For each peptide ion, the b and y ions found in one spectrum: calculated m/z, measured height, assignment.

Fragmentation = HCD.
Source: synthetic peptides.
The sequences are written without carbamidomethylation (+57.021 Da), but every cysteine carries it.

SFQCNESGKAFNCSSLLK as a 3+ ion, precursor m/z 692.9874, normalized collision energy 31
> 147.113(100) "y1"
> 187.144(8) "y3++"
> 235.108(55) "b2"
> 260.197(49) "y2"
> 363.166(8) "b3"
> 373.281(12) "y3"
> 460.313(13) "y4"
> 547.345(10) "y5"
> 612.824(9) "y11++"
> 656.340(56) "y12++"
> 707.376(29) "y6"
> 720.861(19) "y13++"
> 777.883(36) "y14++"
> 821.419(45) "y7"
> 857.898(75) "y15++"
> 921.927(40) "y16++"
> 968.487(36) "y8"
> 1039.524(62) "y9"
> 1224.641(10) "y11"
> 1311.673(13) "y12"

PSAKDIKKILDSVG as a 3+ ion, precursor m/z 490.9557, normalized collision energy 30
> 175.108(14) "y2"
> 185.092(8) "b2"
> 256.129(5) "b3"
> 370.719(3) "b7++"
> 384.224(6) "b4"
> 486.808(17) "y9++"
> 491.308(28) "b9++"
> 499.251(29) "b5"
> 547.850(25) "b10++"
> 605.364(19) "b11++"
> 612.335(9) "b6"
> 648.880(100) "b12++"
> 687.404(10) "y13++"
> 698.414(9) "b13++"
> 731.430(5) "y7"
> 740.430(4) "b7"

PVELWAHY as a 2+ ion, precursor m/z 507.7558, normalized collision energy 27
> 182.081(100) "y1"
> 197.128(52) "b2"
> 319.140(40) "y2"
> 326.171(24) "b3"
> 390.177(15) "y3"
> 417.219(20) "b7++"
> 439.255(9) "b4"
> 576.257(23) "y4"
> 689.341(28) "y5"
> 696.372(11) "b6"
> 818.383(90) "y6"
> 917.452(37) "y7"

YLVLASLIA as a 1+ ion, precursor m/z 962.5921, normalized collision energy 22
> 277.155(4) "b2"
> 376.223(13) "b3"
> 474.292(2) "y5"
> 489.307(17) "b4"
> 560.344(34) "b5"
> 587.376(7) "y6"
> 647.376(39) "b6"
> 760.460(100) "b7"
> 873.544(70) "b8"

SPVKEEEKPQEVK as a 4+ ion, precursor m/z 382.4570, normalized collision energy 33
> 147.113(48) "y1"
> 185.092(12) "b2"
> 246.181(45) "y2"
> 284.160(2) "b3"
> 300.671(26) "y5++"
> 364.719(6) "y6++"
> 375.224(12) "y3"
> 415.222(18) "y10+++"
> 429.240(6) "y7++"
> 448.245(16) "y11+++"
> 480.596(8) "y12+++"
> 493.761(5) "y8++"
> 503.282(7) "y4"
> 558.283(33) "y9++"
> 600.335(100) "y5"
> 622.330(41) "y10++"
> 671.864(10) "y11++"
> 728.430(12) "y6"
> 857.473(8) "y7"
> 986.515(11) "y8"
> 1115.558(10) "y9"

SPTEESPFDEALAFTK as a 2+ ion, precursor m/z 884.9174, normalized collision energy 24
> 147.113(3) "y1"
> 185.092(12) "b2"
> 248.160(14) "y2"
> 286.140(8) "b3"
> 395.229(19) "y3"
> 415.182(22) "b4"
> 466.266(18) "y4"
> 544.225(39) "b5"
> 569.793(5) "y10++"
> 579.350(8) "y5"
> 613.309(4) "y11++"
> 631.257(36) "b6"
> 650.387(7) "y6"
> 728.310(1) "b7"
> 779.430(8) "y7"
> 792.875(9) "y14++"
> 841.401(25) "y15++"
> 875.378(2) "b8"
> 894.457(7) "y8"
> 990.405(5) "b9"
> 1041.525(5) "y9"
> 1119.448(3) "b10"
> 1138.578(100) "y10"
> 1190.485(4) "b11"
> 1225.610(70) "y11"
> 1303.569(5) "b12"
> 1354.652(32) "y12"
> 1374.606(6) "b13"
> 1483.695(15) "y13"
> 1521.674(4) "b14"
> 1584.743(13) "y14"
> 1622.722(1) "b15"

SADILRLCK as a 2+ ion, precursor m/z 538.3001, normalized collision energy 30
> 147.113(26) "y1"
> 159.076(60) "b2"
> 274.103(88) "b3"
> 307.143(24) "y2"
> 328.690(2) "b6++"
> 345.210(2) "y5++"
> 387.187(15) "b4"
> 401.752(50) "y6++"
> 420.228(12) "y3"
> 459.266(57) "y7++"
> 494.784(43) "y8++"
> 500.271(4) "b5"
> 576.329(35) "y4"
> 656.373(22) "b6"
> 689.413(87) "y5"
> 769.457(17) "b7"
> 802.497(46) "y6"
> 917.524(100) "y7"
> 929.487(23) "b8"
> 988.561(5) "y8"

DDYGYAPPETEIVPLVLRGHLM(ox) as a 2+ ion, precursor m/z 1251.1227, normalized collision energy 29
> 451.146(4) "b4"
> 614.209(4) "b5"
> 629.319(2) "y5"
> 685.246(6) "b6"
> 742.403(2) "y6"
> 782.299(1) "b7"
> 860.477(2) "y15++"
> 909.003(100) "y16++"
> 944.522(9) "y17++"
> 1051.608(16) "y9"
> 1054.564(2) "y19++"
> 1136.096(3) "y20++"
> 1150.677(4) "y10"
> 1168.600(2) "b21++"
> 1263.761(2) "y11"

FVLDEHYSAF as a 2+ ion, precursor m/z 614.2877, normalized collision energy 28
> 166.086(76) "y1"
> 237.123(25) "y2"
> 247.144(90) "b2"
> 360.228(3) "b3"
> 452.714(1) "b7++"
> 475.255(1) "b4"
> 487.219(5) "y4"
> 491.219(6) "y8++"
> 496.230(7) "b8++"
> 624.278(9) "y5"
> 741.357(5) "b6"
> 753.320(11) "y6"
> 868.347(23) "y7"
> 904.420(5) "b7"
> 981.431(100) "y8"
> 991.452(15) "b8"
> 1062.489(14) "b9"
> 1080.500(10) "y9"

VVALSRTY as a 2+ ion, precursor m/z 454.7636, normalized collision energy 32
> 199.144(20) "b2"
> 270.181(5) "b3"
> 283.129(1) "y2"
> 439.230(1) "y3"
> 526.262(14) "y4"
> 639.346(17) "y5"
> 710.383(100) "y6"
> 809.452(10) "y7"

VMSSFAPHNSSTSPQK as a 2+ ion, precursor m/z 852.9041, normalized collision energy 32
> 147.113(7) "y1"
> 231.116(18) "b2"
> 275.171(3) "y2"
> 318.148(5) "b3"
> 372.224(32) "y3"
> 459.256(7) "y4"
> 493.239(11) "y9++"
> 541.765(27) "y10++"
> 552.249(3) "b5"
> 560.304(3) "y5"
> 577.283(10) "y11++"
> 623.286(5) "b6"
> 647.336(4) "y6"
> 650.818(6) "y12++"
> 694.334(8) "y13++"
> 720.339(2) "b7"
> 734.368(10) "y7"
> 737.850(21) "y14++"
> 803.370(8) "y15++"
> 848.411(15) "y8"
> 857.397(3) "b8"
> 971.440(3) "b9"
> 985.470(13) "y9"
> 1058.472(2) "b10"
> 1082.522(100) "y10"
> 1145.504(2) "b11"
> 1153.560(21) "y11"
> 1246.552(2) "b12"
> 1300.628(9) "y12"
> 1333.584(6) "b13"
> 1387.660(4) "y13"
> 1474.692(11) "y14"
> 1558.695(2) "b15"